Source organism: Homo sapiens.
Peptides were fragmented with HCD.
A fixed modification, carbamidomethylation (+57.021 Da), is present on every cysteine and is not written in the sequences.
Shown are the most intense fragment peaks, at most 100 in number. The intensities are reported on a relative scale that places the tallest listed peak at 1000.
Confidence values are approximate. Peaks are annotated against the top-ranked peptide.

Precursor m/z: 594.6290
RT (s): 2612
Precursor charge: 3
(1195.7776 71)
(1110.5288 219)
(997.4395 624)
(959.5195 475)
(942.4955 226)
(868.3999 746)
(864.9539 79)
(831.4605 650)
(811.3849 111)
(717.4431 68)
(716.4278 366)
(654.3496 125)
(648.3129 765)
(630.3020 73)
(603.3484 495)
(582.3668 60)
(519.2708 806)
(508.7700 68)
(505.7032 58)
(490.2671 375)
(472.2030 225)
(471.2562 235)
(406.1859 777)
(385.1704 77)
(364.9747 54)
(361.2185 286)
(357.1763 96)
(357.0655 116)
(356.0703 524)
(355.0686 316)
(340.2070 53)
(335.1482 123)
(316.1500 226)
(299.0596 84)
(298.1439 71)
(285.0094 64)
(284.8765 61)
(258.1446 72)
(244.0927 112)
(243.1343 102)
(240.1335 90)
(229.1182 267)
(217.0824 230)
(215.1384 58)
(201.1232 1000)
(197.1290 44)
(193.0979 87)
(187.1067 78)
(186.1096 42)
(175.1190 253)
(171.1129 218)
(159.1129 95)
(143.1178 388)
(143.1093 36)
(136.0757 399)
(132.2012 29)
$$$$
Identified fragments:
175.1190,y1
335.1482,y2
406.1859,y3
519.2708,y4
648.3129,y5
868.3999,y7
997.4395,y8
1110.5288,y9
171.1129,b2
258.1446,b3
630.3020,y5-H2O
316.1500,y5-NH3++
240.1335,b3-H2O
654.3496,b7-H2O
143.1178,a2
159.1129,int SV-CO
187.1067,int SV
201.1232,int LS
215.1384,int IE-CO
217.0824,int SE
229.1182,int EV
243.1343,int IE
136.0757,immonium Y
ID: GLSVSEVIEGYEIACR
Confidence in the match: confident, 99%
PTMs: only the fixed ones | Cleavages seen: 10 of 15 | Measured neutral mass: 1780.865 Da